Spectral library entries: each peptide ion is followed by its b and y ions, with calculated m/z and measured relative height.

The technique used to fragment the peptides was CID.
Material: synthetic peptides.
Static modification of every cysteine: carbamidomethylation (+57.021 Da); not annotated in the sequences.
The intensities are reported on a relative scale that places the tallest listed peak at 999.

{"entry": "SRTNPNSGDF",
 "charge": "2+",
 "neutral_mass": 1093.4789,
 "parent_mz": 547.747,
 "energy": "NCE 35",
 "mass_to_charge": [166.086,244.140,281.113,338.135,345.188,379.183,407.694,425.167,459.231,465.207,504.231,539.210,556.284,636.262,670.327,750.305,757.359,814.380,851.353,929.407],
 "ab": [140,47,156,62,16,31,62,109,624,453,16,999,47,437,172,47,297,156,78,437],
 "ann": ["y1","b2","y2","y3","b3","b7 2+","b8 2+","y4","b4","b9 2+","y9 2+","y5","b5","y6","b6","y7","b7","b8","y8","b9"]}

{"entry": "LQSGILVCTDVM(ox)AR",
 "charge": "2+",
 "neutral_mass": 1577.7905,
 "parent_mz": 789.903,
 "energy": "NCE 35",
 "mass_to_charge": [242.150,246.156,329.182,386.203,393.191,484.220,492.260,499.287,540.762,607.287,612.372,625.815,669.331,708.334,711.440,733.361,868.365,871.471,967.434,972.518,1080.518,1087.545,1186.614,1193.602,1250.623,1333.649,1337.655,1404.686],
 "ab": [40,20,50,30,60,70,110,120,30,110,140,10,140,200,250,50,999,50,669,30,789,60,80,50,90,40,260,40],
 "ann": ["b2","y2","b3","b4","y3","y8 2+","y4","b5","y9 2+","y5","b6","y11 2+","y12 2+","y6","b7","y13 2+","y7","b8","y8","b9","y9","b10","b11","y10","y11","b12","y12","b13"]}

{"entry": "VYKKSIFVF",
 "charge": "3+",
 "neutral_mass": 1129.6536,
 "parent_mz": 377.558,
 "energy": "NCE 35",
 "mass_to_charge": [166.086,263.139,360.226,433.760,483.295,516.300,866.513],
 "ab": [210,70,10,30,999,20,10],
 "ann": ["y1","b2","b6 2+","b7 2+","b8 2+","y8 2+","b7"]}

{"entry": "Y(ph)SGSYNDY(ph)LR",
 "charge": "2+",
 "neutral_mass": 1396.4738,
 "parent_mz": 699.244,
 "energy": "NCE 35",
 "mass_to_charge": [288.203,331.069,380.655,388.090,462.187,475.122,505.703,531.233,534.213,577.729,638.186,646.260,752.229,760.303,867.256,923.366,1010.398,1067.419,1110.285,1154.451,1223.369],
 "ab": [160,310,40,50,110,200,80,330,649,340,250,669,220,909,150,839,320,999,80,20,170],
 "ann": ["y2","b2","y5 2+","b3","y6 2+","b4","y7 2+","y3","y8 2+","y9 2+","b5","y4","b6","y5","b7","y6","y7","y8","b8","y9","b9"]}

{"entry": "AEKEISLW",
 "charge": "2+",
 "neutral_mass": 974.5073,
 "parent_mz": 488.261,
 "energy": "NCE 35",
 "mass_to_charge": [201.087,205.097,229.616,318.181,329.182,386.216,388.221,405.213,452.742,458.225,518.297,571.309,647.340,658.341,771.425,775.435],
 "ab": [41,999,21,113,10,62,51,783,31,155,381,227,21,51,628,62],
 "ann": ["b2","y1","b4 2+","y2","b3","b7 2+","y6 2+","y3","y7 2+","b4","y4","b5","y5","b6","b7","y6"]}

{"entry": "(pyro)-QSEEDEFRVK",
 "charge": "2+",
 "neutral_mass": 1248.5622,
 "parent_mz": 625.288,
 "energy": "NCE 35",
 "mass_to_charge": [199.071,246.181,328.114,339.700,397.214,402.282,457.157,461.735,502.701,526.256,549.351,552.236,569.772,572.183,678.393,701.226,793.420,848.294,922.463,1004.396,1103.464],
 "ab": [40,80,170,70,180,310,120,300,40,100,789,20,30,170,999,80,619,20,120,420,410],
 "ann": ["b2","y2","b3","y5 2+","y6 2+","y3","b4","y7 2+","b8 2+","y8 2+","y4","b9 2+","y9 2+","b5","y5","b6","y6","b7","y7","b8","b9"]}

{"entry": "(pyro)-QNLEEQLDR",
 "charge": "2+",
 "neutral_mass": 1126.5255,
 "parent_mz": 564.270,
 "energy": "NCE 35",
 "mass_to_charge": [175.119,226.082,266.148,290.146,330.669,339.166,395.190,403.230,451.733,468.209,508.754,531.289,597.251,660.331,725.310,789.374,838.394,902.458,953.421],
 "ab": [150,50,10,460,10,410,440,579,390,809,80,879,430,999,380,509,529,30,170],
 "ann": ["y1","b2","y4 2+","y2","y5 2+","b3","y6 2+","y3","y7 2+","b4","y8 2+","y4","b5","y5","b6","y6","b7","y7","b8"]}

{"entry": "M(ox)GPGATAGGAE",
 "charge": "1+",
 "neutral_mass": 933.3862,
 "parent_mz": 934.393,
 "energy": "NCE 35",
 "mass_to_charge": [430.175,505.225,531.223,576.262,602.260,659.282,716.303,730.337,787.358],
 "ab": [387,387,81,64,322,113,161,999,951],
 "ann": ["b5","y6","b6","y7","b7","b8","b9","y9","y10"]}

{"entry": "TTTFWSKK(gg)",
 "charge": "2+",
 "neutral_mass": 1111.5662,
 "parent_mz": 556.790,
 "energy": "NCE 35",
 "mass_to_charge": [203.103,261.156,304.150,331.685,389.251,405.219,426.716,451.219,455.743,476.283,506.267,637.298,662.362,724.330,809.430,852.425,910.478],
 "ab": [150,150,40,20,170,100,10,100,330,569,70,110,999,40,430,90,589],
 "ann": ["b2","y1","b3","y4 2+","y2","y5 2+","b7 2+","b4","y6 2+","y3","y7 2+","b5","y4","b6","y5","b7","y6"]}

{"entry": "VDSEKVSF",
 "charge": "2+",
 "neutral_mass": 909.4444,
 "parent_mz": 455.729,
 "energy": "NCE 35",
 "mass_to_charge": [166.086,215.103,253.118,302.135,348.682,373.190,406.195,431.177,480.282,559.272,609.324,658.341,696.356,745.373,811.383],
 "ab": [256,435,256,51,51,128,51,51,102,51,77,154,999,256,154],
 "ann": ["y1","b2","y2","b3","y6 2+","b7 2+","y7 2+","b4","y4","b5","y5","b6","y6","b7","y7"]}

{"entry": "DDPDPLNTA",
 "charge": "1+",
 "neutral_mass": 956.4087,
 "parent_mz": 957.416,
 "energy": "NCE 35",
 "mass_to_charge": [515.282,540.194,630.309,653.278,727.362,767.321,842.389,868.368],
 "ab": [559,30,10,280,999,629,50,999],
 "ann": ["y5","b5","y6","b6","y7","b7","y8","b8"]}

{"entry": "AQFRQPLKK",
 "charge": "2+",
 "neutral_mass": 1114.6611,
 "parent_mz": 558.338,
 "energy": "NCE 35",
 "mass_to_charge": [200.103,243.176,275.208,316.169,347.171,364.696,388.292,421.238,458.790,485.345,503.272,522.819,613.403,631.331,728.384,769.504,841.468,916.573,969.563],
 "ab": [70,10,110,20,20,40,30,60,130,230,110,90,40,280,30,40,999,110,659],
 "ann": ["b2","y4 2+","y2","b5 2+","b3","b6 2+","y3","b7 2+","y7 2+","y4","b4","y8 2+","y5","b5","b6","y6","b7","y7","b8"]}

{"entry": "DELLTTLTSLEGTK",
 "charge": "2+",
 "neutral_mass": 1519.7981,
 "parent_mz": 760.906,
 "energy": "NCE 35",
 "mass_to_charge": [245.077,305.182,358.161,434.225,471.245,547.309,572.293,582.330,634.341,638.872,673.340,735.388,786.424,848.472,887.472,949.520,974.504,1050.568,1087.588,1163.652,1216.631,1273.652,1276.736,1374.700],
 "ab": [120,130,330,160,250,170,190,10,659,100,100,869,250,390,340,480,40,999,40,280,170,40,60,110],
 "ann": ["b2","y3","b3","y4","b4","y5","b5","y11 2+","y6","y12 2+","b6","y7","b7","y8","b8","y9","b9","y10","b10","y11","b11","b12","y12","b13"]}